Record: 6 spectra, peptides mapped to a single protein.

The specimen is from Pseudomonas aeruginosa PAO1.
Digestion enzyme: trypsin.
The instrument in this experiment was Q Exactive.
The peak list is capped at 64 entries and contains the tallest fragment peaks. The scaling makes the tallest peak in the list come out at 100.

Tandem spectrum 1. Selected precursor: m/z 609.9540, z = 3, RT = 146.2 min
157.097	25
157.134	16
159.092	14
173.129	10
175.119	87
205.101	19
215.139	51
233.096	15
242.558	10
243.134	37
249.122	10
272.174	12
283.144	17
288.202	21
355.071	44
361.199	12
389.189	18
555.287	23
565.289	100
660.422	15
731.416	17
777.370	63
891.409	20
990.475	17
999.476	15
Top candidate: TMYQQSVVNPDGFWR
Confidence in the match: 99%
Ions assigned: Imm-W 159.092, y1+ 175.119, a2+ 205.101, b2+ 233.096, y4++ 283.144, y2+ 361.199, y6++ 389.189, y4+ 565.289, y6+ 777.370, y7+ 891.409, y8+ 990.475

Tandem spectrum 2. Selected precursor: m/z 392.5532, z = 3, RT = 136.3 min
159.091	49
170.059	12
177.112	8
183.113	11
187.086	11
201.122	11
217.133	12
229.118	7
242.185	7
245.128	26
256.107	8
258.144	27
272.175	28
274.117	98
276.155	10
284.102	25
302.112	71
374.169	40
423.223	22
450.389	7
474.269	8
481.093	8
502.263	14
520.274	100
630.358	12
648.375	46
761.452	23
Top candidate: IDWIKPFEK
Confidence in the match: 99%
Ions assigned: Imm-W 159.091, a2+ 201.122, PF-CO internal 217.133, b2+ 229.118, IK internal 242.185, PF internal 245.128, y2-H2O+ 258.144, DW-CO internal 274.117, y2+ 276.155, DW internal 302.112, PFE internal 374.169, y3+ 423.223, y7++ 474.269, y4-H2O+ 502.263, y4+ 520.274, y5-H2O+ 630.358, y5+ 648.375, y6+ 761.452

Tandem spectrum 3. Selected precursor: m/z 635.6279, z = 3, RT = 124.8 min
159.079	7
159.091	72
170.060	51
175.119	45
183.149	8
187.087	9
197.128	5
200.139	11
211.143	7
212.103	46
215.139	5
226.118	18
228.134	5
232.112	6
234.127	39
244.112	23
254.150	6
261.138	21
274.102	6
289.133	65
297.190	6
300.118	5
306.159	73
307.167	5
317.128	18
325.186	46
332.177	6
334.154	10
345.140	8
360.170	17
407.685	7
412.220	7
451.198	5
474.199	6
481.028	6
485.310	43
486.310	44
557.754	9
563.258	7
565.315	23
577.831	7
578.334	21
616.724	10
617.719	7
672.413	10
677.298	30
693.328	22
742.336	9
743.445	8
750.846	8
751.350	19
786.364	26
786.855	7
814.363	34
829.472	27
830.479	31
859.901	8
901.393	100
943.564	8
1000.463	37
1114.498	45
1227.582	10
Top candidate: WFADGTLNVSHNC(cam)LDR
Confidence in the match: 99%
Ions assigned: Imm-W 159.091, y1+ 175.119, TL-H2O internal 197.128, LN-CO internal 200.139, TL internal 215.139, LN internal 228.134, DGT internal 274.102, a2+ 306.159, b2+ 334.154, ADGT internal 345.140, y6++ 407.685, y7++ 451.198, y9++ 557.754, y4+ 563.258, y5+ 677.298, y12++ 693.328, y13-NH3++ 742.336, y13++ 750.846, y14++ 786.364, y6+ 814.363, y15++ 859.901, y7+ 901.393, y8+ 1000.463, y9+ 1114.498, y10+ 1227.582

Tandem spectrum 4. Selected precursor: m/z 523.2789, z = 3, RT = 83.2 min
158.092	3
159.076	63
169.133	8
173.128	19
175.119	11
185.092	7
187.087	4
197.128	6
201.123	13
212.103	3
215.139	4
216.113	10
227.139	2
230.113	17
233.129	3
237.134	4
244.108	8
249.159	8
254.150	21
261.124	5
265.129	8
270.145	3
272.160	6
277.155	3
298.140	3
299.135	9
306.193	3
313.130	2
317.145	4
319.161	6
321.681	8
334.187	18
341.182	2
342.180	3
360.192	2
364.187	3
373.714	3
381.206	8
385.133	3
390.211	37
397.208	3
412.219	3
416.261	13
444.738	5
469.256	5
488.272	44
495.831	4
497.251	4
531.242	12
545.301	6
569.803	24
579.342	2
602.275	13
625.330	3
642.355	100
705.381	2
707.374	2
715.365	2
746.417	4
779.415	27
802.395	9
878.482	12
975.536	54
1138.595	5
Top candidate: SAASLYPVHPEAVAR
Confidence in the match: 99%
Ions assigned: y1-NH3+ 158.092, b2+ 159.076, PV-CO internal 169.133, SL-CO internal 173.128, y1+ 175.119, PV internal 197.128, SL internal 201.123, b3-H2O+ 212.103, b3+ 230.113, YP-CO internal 233.129, VH internal 237.134, LY-CO internal 249.159, ASL-H2O internal 254.150, YP internal 261.124, ASL internal 272.160, LY internal 277.155, PEA internal 298.140, b4-H2O+ 299.135, b4+ 317.145, y6++ 321.681, PVH internal 334.187, YPV internal 360.192, SLY internal 364.187, y7-H2O++ 381.206, y7++ 390.211, PEAV internal 397.208, b5-H2O+ 412.219, y4+ 416.261, y9++ 488.272, YPVH internal 497.251, y5+ 545.301, y10++ 569.803, y6-NH3+ 625.330, y6+ 642.355, y13++ 705.381, y7+ 779.415, y8+ 878.482, y9+ 975.536, y10+ 1138.595

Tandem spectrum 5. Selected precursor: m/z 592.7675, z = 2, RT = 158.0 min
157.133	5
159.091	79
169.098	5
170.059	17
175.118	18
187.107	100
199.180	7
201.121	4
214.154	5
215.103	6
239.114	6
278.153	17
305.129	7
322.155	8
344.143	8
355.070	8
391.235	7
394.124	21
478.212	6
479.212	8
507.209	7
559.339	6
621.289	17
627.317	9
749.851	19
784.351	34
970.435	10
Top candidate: DVWYDDLMK
Confidence in the match: 99%
Ions assigned: Imm-W 159.091, a2+ 187.107, b2+ 215.103, y2+ 278.153, DDL internal 344.143, y3+ 391.235, YDD internal 394.124, YDDL internal 507.209, y5+ 621.289, y6+ 784.351, y7+ 970.435

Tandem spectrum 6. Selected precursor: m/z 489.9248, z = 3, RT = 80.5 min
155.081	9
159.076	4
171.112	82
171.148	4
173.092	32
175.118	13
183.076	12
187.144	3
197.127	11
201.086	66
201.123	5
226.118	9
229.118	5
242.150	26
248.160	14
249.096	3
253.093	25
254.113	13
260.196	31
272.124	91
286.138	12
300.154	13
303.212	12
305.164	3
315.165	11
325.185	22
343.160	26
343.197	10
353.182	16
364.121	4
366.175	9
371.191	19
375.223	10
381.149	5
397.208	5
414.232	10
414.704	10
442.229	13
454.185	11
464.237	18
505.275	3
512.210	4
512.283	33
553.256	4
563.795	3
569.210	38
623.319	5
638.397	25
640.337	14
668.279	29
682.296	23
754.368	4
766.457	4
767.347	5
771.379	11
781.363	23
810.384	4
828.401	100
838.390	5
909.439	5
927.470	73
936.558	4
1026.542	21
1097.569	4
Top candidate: VAEAAVVGMQHDIK
Confidence in the match: 99%
Ions assigned: b2+ 171.112, AE-CO internal 173.092, AE-H2O internal 183.076, AE internal 201.086, DI-CO internal 201.123, DI internal 229.118, AAV internal 242.150, HD internal 253.093, AEA-H2O internal 254.113, y2+ 260.196, AEA internal 272.124, b3+ 300.154, AEAA internal 343.160, a4+ 343.197, b4-H2O+ 353.182, HDI internal 366.175, b4+ 371.191, y3+ 375.223, QHD internal 381.149, a5+ 414.232, y7++ 414.704, b5+ 442.229, GMQH internal 454.185, y8++ 464.237, y4+ 512.283, y5-NH3+ 623.319, y5+ 640.337, y6+ 771.379, y7-H2O+ 810.384, y7+ 828.401, y8+ 927.470, y9+ 1026.542, y10+ 1097.569

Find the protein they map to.
Acetyl-coenzyme A synthetase 1 (acsA1, Q9I558).

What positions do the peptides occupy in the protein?
SAASLYPVHPEAVAR (2-16), TMYQQSVVNPDGFWR (26-40), IDWIKPFEK (46-54), WFADGTLNVSHNCLDR (69-84), DVWYDDLMK (234-242), VAEAAVVGMQHDIK (542-555).

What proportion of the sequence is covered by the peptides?
Together they cover 78 out of 651 residues (12%).